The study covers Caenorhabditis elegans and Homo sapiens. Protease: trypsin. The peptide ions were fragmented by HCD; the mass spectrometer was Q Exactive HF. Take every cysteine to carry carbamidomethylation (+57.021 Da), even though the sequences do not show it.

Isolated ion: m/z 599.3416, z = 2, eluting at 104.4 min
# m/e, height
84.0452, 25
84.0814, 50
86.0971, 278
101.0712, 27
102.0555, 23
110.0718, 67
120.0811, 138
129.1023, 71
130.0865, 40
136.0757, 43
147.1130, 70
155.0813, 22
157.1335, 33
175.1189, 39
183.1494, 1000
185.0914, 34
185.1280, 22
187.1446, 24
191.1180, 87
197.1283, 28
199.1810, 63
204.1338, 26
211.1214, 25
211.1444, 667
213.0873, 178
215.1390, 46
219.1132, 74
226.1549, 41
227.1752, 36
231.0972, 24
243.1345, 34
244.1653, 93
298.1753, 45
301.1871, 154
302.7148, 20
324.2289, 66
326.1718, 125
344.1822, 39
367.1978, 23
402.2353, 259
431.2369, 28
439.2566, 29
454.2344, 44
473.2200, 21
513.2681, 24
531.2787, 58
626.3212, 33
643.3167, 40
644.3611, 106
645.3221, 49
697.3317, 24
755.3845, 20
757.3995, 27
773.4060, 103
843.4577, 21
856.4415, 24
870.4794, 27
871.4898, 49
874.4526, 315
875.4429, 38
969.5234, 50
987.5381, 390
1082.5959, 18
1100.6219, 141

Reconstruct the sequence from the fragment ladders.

Precursor m/z 599.3416, charge 2+, neutral mass 1196.669 Da.

The y series is read from the C-terminus and starts from water plus a proton (19.018):
y1 147.1130: +128.0952 = K
y2 244.1653: +97.0523 = P
y3 301.1871: +57.0218 = G
y4 402.2353: +101.0482 = T
y5 531.2787: +129.0434 = E
y6 644.3611: +113.0824 = L/I
y7 773.4060: +129.0449 = E
y8 874.4526: +101.0466 = T
y9 987.5381: +113.0855 = L/I
y10 1100.6219: +113.0838 = L/I
Between the last y ion and the whole peptide (MH+): 97.05 = P

Starting from a proton (1.007), the b series reads from the N-terminus:
b2 211.1444: +210.1371 = tentatively L/I + P, order unknown
b3 324.2289: +113.0845 = L/I

The assignment is PLLTELETGPK, and calculation gives its mass as 1196.665 Da. Telling L from I takes more than these masses.

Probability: 0.99
Fragment matches: 147.1130 y1 +K, 244.1653 y2 +P, 301.1871 y3 +G, 402.2353 y4 +T, 531.2787 y5 +E, 644.3611 y6 +L, 773.4060 y7 +E, 874.4526 y8 +T, 987.5381 y9 +L, 1100.6219 y10 +L, 211.1444 b2 +PL, 324.2289 b3 +L, 129.1023 y1-H2O, 130.0865 y1-NH3, 226.1549 y2-H2O, 513.2681 y5-H2O, 856.4415 y8-H2O, 969.5234 y9-H2O, 183.1494 a2, 155.0813 int(GP), 187.1446 int(LT-CO), 197.1283 int(LT-H2O), 199.1810 int(LL-CO), 213.0873 int(TE-H2O), 215.1390 int(LT), 227.1752 int(LL), 231.0972 int(TE), 243.1345 int(EL), 326.1718 int(LTE-H2O), 344.1822 int(LTE), 84.0452 imm E-H2O, 84.0814 imm K-NH3, 86.0971 imm L/I, 102.0555 imm E